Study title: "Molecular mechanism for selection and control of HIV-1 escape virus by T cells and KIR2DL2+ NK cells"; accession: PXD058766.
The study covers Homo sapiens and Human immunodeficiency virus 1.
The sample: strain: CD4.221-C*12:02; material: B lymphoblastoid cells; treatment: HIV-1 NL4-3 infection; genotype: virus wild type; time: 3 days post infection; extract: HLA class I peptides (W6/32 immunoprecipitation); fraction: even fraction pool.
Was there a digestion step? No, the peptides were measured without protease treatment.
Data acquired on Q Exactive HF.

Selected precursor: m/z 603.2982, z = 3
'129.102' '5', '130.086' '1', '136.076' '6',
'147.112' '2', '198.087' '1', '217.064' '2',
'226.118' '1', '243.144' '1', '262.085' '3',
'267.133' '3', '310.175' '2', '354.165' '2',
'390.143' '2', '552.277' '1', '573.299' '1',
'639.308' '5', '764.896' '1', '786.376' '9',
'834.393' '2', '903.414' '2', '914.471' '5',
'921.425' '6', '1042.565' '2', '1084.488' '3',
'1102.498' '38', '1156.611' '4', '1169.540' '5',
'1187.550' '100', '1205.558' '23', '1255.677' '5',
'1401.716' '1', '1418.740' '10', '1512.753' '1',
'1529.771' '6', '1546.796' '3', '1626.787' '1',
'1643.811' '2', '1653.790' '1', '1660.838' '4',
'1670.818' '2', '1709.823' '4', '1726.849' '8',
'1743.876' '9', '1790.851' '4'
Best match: M[Oxidation]NQYVNKKFSNQYK
Assignment confidence: 99%
Alternatives: n/a
Mods: oxidation on M1; Precursor error: +0.3 ppm; Matched intensity: 26%; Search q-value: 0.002; Organism: Homo sapiens; Order taken from the database: N11-Q12
Fragment assignments:
129.102: y1-H2O+
130.086: y1-NH3+
136.076: Y immonium
147.112: y1+
198.087: b2-CH4SO+
262.085: b2+
310.175: y2+
390.143: b3+
552.277: y4+
639.308: y5+
764.896: y12-H2O++
786.376: y6+
914.471: y7+
1042.565: y8+
1156.611: y9+
1255.677: y10+
1401.716: y11-NH3+
1418.740: y11+
1529.771: y12-NH3+
1546.796: y12+
1643.811: y13-NH3+
1660.838: y13+